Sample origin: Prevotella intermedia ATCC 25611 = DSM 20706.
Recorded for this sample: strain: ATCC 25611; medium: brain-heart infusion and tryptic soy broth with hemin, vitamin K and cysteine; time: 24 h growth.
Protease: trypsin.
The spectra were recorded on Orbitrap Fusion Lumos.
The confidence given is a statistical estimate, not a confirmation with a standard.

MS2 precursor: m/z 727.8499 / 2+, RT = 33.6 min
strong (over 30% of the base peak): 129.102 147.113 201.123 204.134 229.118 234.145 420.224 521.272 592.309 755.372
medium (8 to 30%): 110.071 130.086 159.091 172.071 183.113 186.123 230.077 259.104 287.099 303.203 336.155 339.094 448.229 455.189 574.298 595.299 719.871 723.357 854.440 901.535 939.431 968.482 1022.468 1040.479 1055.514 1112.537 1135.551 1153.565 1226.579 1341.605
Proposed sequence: LDNGSNVYATWSK
Estimated confidence: 99%
Modifications: none
Elemental formula: C64H95N17O22
Precursor error: +1.0 ppm
Share of listed intensity explained: 72%
Cleavages seen: 12 of 12
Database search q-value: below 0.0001
Precursor neutral mass: 1453.685 Da
Stretches of unproven order: none
Labelled peaks:
755.37 → y6
592.31 → y5
521.27 → y4
420.22 → y3
234.15 → y2
229.12 → b2
129.10 → y1-H2O
147.11 → y1
201.12 → a2
854.44 → y7
968.48 → y8
1112.54 → y10
1055.51 → y9
1341.61 → y12
172.07 → internal NG
1226.58 → y11
159.09 → W immonium
130.09 → y1-NH3
230.08 → internal DN
336.16 → internal YAT
287.10 → internal DNG
574.30 → y5-H2O
259.10 → internal NGS